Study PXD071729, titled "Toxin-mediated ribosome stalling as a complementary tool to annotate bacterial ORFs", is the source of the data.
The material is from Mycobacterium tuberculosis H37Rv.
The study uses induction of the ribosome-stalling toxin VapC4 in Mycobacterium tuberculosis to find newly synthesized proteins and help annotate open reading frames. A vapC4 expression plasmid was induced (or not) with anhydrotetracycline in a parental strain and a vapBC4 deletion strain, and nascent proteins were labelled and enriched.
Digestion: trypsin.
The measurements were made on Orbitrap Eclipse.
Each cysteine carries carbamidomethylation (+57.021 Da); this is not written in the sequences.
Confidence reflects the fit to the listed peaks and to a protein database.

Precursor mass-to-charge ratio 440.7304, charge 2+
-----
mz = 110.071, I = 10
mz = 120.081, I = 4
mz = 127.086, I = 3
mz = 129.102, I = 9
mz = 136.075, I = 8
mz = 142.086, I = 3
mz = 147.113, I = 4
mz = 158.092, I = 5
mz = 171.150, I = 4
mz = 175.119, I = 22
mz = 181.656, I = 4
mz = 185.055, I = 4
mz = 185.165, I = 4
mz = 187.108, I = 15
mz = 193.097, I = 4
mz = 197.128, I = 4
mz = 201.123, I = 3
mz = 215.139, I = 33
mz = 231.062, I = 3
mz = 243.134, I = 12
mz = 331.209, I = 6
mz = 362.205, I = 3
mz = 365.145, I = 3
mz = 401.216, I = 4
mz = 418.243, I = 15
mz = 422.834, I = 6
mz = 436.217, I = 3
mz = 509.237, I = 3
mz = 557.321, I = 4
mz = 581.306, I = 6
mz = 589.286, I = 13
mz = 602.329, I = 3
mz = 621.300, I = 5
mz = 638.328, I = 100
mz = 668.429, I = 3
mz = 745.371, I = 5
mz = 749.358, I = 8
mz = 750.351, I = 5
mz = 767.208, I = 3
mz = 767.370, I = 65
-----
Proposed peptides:
#1 IEGYSGVR (0.99)
Mods: none; Chemical formula: C38H61N11O13; Monoisotopic mass: 879.4450 Da; Mass error: +1.4 ppm; Backbone bonds with an ion: 6 of 7; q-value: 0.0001; Precursor neutral mass: 879.446 Da; Order not fixed by the main ion series: G6-V7
Fragment matches:
- y1, 175.119
- y3, 331.209
- y4, 418.243
- y5, 581.306
- y6, 638.328
- y7, 767.370
- b2, 243.134
- y1-NH3, 158.092
- y4-NH3, 401.216
- y6-NH3, 621.300
- y7-H2O, 749.358
- y7-NH3, 750.351
- a2, 215.139
- internal GYSG, 365.145
- imm. Y, 136.075